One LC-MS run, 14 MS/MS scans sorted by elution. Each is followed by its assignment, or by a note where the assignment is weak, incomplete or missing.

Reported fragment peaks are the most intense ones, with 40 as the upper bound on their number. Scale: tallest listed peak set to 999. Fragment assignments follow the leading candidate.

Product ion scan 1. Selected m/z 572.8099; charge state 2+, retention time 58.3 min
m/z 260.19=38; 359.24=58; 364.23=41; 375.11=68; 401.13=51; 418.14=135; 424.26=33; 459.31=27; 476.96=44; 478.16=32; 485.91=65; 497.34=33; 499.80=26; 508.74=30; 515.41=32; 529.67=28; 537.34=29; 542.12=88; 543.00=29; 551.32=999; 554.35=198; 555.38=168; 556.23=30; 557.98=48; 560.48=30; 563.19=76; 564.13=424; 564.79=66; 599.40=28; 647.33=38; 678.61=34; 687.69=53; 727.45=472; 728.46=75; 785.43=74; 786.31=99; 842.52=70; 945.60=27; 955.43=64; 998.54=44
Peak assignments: 260.19 y_2 +LK; 359.24 y_3 +V; 727.45 y_6 +PRD; 364.23 y_6++; 842.52 y_7 +D; 485.91 y_8++ +K; 418.14 b_3 +(carb)-MKD; 786.31 b_6 +PRD; 998.54 b_8 +VL; 401.13 b_3-NH3; 497.34 b_4-H2O; 564.13 precursor-H2O++; 728.46 y_6 M+1
Candidates, best first: {"(carb)-MKDPRDVLK": "80%", "anything else": "20%"}

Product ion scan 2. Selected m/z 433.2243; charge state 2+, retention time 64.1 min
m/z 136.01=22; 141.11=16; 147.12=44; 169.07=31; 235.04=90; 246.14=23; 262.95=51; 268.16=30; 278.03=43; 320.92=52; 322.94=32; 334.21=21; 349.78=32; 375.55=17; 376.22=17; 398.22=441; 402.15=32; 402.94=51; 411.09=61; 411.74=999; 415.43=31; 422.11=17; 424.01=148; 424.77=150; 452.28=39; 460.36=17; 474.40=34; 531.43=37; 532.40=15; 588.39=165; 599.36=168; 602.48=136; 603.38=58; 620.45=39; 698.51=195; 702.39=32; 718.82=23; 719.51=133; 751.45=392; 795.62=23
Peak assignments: 147.12 y_1 +K; 246.14 y_2 +V; 474.40 y_4 +DI; 588.39 y_5 +N; 751.45 y_6 +Y; 278.03 b_2 +(carb)-AY; 620.45 b_5 +NDI; 719.51 b_6 +V; 602.48 b_5-H2O; 702.39 b_6-NH3; 424.01 precursor-H2O++; 136.01 imm(Y)
Candidates, best first: {"(carb)-AYNDIVK": "85%", "anything else": "15%"}

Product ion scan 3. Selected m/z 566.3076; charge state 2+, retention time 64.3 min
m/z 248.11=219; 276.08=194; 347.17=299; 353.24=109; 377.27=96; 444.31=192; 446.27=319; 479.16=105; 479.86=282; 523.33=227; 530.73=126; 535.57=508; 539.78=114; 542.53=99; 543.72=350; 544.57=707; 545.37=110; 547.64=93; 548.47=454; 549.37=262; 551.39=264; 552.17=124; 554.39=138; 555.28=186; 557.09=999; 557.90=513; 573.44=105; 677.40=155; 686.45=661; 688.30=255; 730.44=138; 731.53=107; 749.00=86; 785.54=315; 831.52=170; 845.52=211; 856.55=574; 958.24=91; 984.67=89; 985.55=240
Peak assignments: 444.31 y_4; 573.44 y_5 +E; 686.45 y_6 +I; 785.54 y_7 +V; 856.55 y_8 +A; 446.27 b_4; 688.30 b_6 +IE; 985.55 b_9 +PAE; 555.28 y_5-H2O; 248.11 a_2; 276.08 b_2 or y_2; 347.17 b_3 or y_3; 557.09 precursor-H2O++
Candidates, best first: {"(cam)-AFAVIEPAEK": "45%", "anything else": "55%"}

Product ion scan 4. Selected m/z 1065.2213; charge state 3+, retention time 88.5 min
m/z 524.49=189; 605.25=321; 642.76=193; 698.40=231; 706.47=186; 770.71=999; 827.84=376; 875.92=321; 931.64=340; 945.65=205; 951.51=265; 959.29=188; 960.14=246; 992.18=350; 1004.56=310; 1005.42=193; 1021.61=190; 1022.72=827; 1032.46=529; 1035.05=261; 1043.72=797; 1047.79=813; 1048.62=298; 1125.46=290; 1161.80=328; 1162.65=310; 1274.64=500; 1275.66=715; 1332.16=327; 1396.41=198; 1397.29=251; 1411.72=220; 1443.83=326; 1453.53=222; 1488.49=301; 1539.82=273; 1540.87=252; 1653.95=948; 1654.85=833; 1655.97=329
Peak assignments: 945.65 y_9; 1443.83 y_15; 1653.95 y_17 +PL; 827.84 y_17++; 959.29 y_28+++; 1161.80 b_10; 1274.64 b_11 +I; 1411.72 b_12 +H; 706.47 b_12++; 875.92 b_15++ +Q(deam)PL; 1032.46 b_19++; 1125.46 b_21++ +GQ; 1275.66 b_24++ +ATE; 1332.16 b_25++ +I; 1453.53 b_27++ +EI; 1539.82 y_16-NH3; 951.51 y_19-H2O++; 698.40 b_6-NH3; 931.64 b_8 or b_26+++; 1654.85 y_17 M+1
Candidates, best first: {"RYALPNSEVMIHQ(deam)PLGGAQGQATEIEIAAK": "50%", "RYALPNSEVMIHQPLGGAQGQATEIEIAAK isolated at M+1": "25%", "RYALPNSEVMIHQPLGGAQ(deam)GQATEIEIAAK": "5%", "anything else": "20%"}

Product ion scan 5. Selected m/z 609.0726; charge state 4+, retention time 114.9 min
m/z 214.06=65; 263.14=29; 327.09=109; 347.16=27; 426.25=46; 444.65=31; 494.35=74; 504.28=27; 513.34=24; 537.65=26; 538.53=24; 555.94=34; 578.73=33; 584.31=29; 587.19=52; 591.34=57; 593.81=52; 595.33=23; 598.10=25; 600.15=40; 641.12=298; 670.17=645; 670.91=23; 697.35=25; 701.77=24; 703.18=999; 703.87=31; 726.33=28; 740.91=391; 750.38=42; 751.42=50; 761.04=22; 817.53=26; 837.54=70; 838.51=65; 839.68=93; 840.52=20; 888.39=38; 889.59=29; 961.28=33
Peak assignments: 761.04 y_13++; 641.12 y_17+++; 670.17 y_18+++ +S; 740.91 y_20+++ +LV; 214.06 b_2 +(carb)-GL; 327.09 b_3 +L; 426.25 b_4 +V; 513.34 b_5 +S; 703.18 y_12++ or y_19+++
Candidates, best first: {"(carb)-GLLVSPGFVDLHVHFREPGGEK": "35%", "anything else": "65%"}

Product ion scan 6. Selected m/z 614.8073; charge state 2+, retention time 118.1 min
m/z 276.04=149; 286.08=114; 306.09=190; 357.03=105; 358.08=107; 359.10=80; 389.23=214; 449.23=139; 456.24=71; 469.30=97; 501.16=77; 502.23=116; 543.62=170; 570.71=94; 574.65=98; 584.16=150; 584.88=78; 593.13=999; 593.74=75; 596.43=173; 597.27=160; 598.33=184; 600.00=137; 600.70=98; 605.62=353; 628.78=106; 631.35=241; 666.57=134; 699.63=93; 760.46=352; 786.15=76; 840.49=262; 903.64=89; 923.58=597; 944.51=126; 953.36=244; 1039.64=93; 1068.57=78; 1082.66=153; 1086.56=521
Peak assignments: 276.04 y_2 +EK; 389.23 y_3 +L; 502.23 y_4 +L; 631.35 y_5 +E; 760.46 y_6 +E; 923.58 y_7 +Y; 1086.56 y_8 +Y; 306.09 b_2 +(carb)-VY; 469.30 b_3 +Y; 598.33 b_4 +E; 840.49 b_6 +EL; 953.36 b_7 +L; 1082.66 b_8 +E; 1068.57 y_8-H2O; 605.62 precursor-H2O++
Candidates, best first: {"(carb)-VYYEELLEK": "85%", "anything else": "15%"}

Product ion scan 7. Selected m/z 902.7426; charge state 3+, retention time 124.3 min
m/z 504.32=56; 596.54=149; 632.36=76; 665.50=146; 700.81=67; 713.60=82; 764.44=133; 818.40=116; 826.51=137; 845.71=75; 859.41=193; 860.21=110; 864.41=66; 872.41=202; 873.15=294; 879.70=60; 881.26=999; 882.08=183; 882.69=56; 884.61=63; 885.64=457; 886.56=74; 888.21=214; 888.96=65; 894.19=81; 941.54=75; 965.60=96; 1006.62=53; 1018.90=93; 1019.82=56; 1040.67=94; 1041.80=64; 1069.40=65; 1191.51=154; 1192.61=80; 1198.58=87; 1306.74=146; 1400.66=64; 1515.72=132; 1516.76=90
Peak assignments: 632.36 y_5; 818.40 y_6 +W; 965.60 y_7 +F; 1191.51 y_9 +PE; 596.54 y_9++; 1306.74 y_10 +D; 845.71 y_21+++; 826.51 b_7; 941.54 b_8 +D; 1198.58 b_10 +EQ; 665.50 b_11++ +M; 1400.66 b_12 +A; 700.81 b_12++; 1515.72 b_13 +D; 1192.61 y_9 M+1; 1516.76 b_13 M+1
Candidates, best first: {"(carb)-EARIAELDEQMADPEFWNDQQK": "35%", "anything else": "65%"}

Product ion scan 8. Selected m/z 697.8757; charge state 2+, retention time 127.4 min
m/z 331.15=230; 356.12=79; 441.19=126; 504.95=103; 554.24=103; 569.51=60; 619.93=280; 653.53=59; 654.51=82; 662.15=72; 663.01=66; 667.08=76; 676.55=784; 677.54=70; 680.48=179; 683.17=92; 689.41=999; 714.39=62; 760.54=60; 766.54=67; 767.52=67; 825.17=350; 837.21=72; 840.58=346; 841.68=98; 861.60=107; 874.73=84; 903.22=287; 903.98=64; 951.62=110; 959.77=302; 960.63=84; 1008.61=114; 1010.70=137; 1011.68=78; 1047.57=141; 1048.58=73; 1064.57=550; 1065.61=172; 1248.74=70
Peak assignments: 331.15 y_3 +PSK; 714.39 y_6 +RNL; 861.60 y_7 +F; 1008.61 y_8 +F; 504.95 y_8++; 569.51 y_9++ +E; 619.93 y_10++ +T; 951.62 b_7; 1064.57 b_8 +L; 1248.74 b_10 +PS; 1047.57 b_8-NH3; 1048.58 b_8-NH3 M+1; 1065.61 b_8 M+1
Candidates, best first: {"(carb)-ITEFFRNLPSK": "85%", "anything else": "15%"}

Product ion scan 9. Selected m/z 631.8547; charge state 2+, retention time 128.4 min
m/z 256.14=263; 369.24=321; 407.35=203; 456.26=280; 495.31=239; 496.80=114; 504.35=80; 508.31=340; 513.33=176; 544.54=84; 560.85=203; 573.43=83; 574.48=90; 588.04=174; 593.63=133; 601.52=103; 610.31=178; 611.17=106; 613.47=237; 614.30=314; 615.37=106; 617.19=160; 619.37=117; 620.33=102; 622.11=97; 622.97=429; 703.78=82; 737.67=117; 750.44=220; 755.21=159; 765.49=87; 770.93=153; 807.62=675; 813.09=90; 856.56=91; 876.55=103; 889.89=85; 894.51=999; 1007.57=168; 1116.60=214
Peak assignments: 407.35 y_3 +M(ox)IK; 508.31 y_4 +T; 750.44 y_6 +IE; 807.62 y_7 +G; 894.51 y_8 +S; 1007.57 y_9 +I; 504.35 y_9++; 560.85 y_10++ +L; 256.14 b_2 +(carb)-VL; 369.24 b_3 +I; 456.26 b_4 +S; 513.33 b_5 +G; 856.56 b_8 +IET; 1116.60 b_10 +M(ox)I; 619.37 y_5-H2O; 495.31 b_5-H2O; 622.97 precursor-H2O++
Candidates, best first: {"(carb)-VLISGIETM(ox)IK": "90%"}

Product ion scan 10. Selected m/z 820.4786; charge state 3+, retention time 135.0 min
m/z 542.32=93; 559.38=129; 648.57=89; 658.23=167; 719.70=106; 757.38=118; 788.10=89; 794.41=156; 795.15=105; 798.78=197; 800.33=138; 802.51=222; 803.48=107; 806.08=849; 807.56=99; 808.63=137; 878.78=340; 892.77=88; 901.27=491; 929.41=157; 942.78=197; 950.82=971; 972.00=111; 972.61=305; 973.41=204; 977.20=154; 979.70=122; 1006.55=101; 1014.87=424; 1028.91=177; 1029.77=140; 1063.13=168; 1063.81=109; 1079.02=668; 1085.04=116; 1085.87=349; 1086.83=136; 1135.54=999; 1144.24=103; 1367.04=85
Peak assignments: -
Candidates, best first: no reliable match

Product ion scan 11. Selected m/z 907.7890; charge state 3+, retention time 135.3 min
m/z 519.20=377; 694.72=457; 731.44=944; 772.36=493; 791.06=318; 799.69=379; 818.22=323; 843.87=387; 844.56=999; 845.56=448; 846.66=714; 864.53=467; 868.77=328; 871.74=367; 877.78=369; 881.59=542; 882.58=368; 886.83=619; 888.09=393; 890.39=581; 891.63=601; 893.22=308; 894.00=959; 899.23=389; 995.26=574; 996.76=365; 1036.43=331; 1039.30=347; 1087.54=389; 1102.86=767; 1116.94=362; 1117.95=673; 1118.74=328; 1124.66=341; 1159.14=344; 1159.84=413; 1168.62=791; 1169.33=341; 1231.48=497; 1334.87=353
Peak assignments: 731.44 y_7; 844.56 y_8 +I; 1087.54 y_10 +GW; 694.72 y_13++ +GEN; 799.69 y_15++ +PI; 519.20 b_4; 881.59 b_7 +SQF; 1124.66 b_9 +DK; 1334.87 b_11 +PI; 818.22 b_14++ +GEN; 846.66 b_15++ +G; 1231.48 b_21++; 845.56 y_8 M+1; 882.58 b_7 M+1
Candidates, best first: {"(carb)-AYQISQFDKPIGENGWIEIEVGGK": "35%", "anything else": "65%"}

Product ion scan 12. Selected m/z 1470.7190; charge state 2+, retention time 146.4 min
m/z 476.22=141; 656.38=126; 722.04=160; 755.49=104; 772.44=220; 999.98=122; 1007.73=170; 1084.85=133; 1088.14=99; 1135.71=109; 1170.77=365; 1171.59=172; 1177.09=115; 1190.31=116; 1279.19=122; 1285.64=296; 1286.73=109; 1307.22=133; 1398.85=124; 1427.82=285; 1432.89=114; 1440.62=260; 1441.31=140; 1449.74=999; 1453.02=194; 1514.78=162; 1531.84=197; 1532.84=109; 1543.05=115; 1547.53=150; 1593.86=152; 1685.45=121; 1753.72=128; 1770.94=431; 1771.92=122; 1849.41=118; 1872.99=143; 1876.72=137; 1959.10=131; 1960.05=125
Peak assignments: 1007.73 y_10; 1285.64 y_12 +DY; 1398.85 y_13 +I; 1770.94 y_16 +KED; 1959.10 y_18 +ST; 772.44 b_6; 1427.82 b_12; 1543.05 b_13 +D; 476.22 y_4-H2O; 656.38 b_5-NH3; 755.49 b_6-NH3; 1514.78 a_13; 1170.77 y_11 or b_10; 1286.73 y_12 M+1; 1771.92 y_16 M+1; 1960.05 y_18 M+1
Candidates, best first: {"(carb)-EVLC(cam)QVPISTKEDIDYAAQTAAEAFK": "30%", "anything else": "70%"}

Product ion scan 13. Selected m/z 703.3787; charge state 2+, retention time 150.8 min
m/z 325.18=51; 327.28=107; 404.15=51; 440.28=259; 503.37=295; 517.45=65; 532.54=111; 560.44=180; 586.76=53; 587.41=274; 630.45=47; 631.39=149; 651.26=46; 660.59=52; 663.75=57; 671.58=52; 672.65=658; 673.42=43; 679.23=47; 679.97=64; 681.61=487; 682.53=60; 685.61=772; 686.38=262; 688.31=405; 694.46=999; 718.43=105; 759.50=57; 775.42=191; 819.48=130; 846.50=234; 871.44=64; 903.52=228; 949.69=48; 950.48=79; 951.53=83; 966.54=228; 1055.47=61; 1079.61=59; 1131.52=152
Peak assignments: 503.37 y_4; 560.44 y_5 +G; 631.39 y_6 +A; 688.31 y_7 +G; 819.48 y_8 +M; 966.54 y_9 +F; 1079.61 y_10 +I; 327.28 b_3 +(carb)-AVL; 440.28 b_4 +I; 587.41 b_5 +F; 718.43 b_6 +M; 775.42 b_7 +G; 846.50 b_8 +A; 903.52 b_9 +G; 1131.52 b_11 +DI; 694.46 precursor-H2O++
Candidates, best first: {"(carb)-AVLIFMGAGDIQK": "85%", "anything else": "15%"}

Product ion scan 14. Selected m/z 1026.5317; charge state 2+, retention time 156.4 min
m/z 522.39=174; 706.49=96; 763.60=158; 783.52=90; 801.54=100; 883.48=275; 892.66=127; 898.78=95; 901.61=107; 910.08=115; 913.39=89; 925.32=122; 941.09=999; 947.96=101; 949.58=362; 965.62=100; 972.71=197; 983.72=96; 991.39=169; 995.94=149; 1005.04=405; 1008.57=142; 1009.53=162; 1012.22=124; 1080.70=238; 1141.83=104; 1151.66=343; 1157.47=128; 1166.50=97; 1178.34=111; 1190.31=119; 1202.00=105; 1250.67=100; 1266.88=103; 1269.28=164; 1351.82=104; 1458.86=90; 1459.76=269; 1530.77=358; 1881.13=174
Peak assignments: 522.39 y_4; 706.49 y_6 +IA; 763.60 y_7 +G; 892.66 y_8 +E; 949.58 y_9 +G; 1080.70 y_10 +M; 1151.66 y_11 +A; 1250.67 y_12 +V; 1351.82 y_13 +T; 1881.13 y_18; 941.09 y_18++; 901.61 b_8; 972.71 b_9 +A; 1459.76 b_14; 1530.77 b_15 +A; 883.48 b_8-H2O or y_17-H2O++
Candidates, best first: {"(carb)-QPYGIVTVAMGEGIADLFK": "90%"}

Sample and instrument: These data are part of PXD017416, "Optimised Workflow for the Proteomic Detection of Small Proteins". Derived from Bacillus subtilis subsp. subtilis str. 168. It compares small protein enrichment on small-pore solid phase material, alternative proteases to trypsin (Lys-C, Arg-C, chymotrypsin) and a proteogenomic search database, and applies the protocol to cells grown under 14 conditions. Peptides were produced with trypsin as the protease. The method of fragmentation was CID. MS2 resolution: low (0.5 m/z tolerance).